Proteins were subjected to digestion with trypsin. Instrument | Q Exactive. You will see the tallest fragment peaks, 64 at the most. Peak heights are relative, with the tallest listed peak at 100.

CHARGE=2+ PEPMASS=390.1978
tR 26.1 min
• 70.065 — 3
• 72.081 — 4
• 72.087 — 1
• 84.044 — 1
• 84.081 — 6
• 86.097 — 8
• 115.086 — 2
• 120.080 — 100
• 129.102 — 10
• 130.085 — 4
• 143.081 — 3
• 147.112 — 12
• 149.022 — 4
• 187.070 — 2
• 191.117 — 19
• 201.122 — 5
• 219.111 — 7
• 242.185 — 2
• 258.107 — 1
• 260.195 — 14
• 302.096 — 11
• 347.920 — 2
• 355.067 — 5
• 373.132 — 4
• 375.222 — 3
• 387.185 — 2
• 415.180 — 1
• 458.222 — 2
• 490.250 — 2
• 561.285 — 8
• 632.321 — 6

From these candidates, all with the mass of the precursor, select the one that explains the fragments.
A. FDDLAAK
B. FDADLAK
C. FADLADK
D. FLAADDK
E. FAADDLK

FAADDLK, listed as E. A count of matched b and y ions gives 2 for A, 2 for B, 4 for C, 2 for D and 7 for E.

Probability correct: 99%
Ion assignments: imm(F) = 120.080; a2 = 191.117; y2 = 260.195; y1 = 147.112; ADD internal = 302.096; y1-H2O = 129.102; imm(L/I) = 86.097; y5 = 561.285; b2 = 219.111; y6 = 632.321; imm(K-NH3) = 84.081; AADD internal = 373.132; y1-NH3 = 130.085; y3 = 375.222; AA internal = 143.081; y4 = 490.250; AA-CO internal = 115.086; AD internal = 187.070; y2-H2O = 242.185; AAD internal = 258.107; ADDL internal = 415.180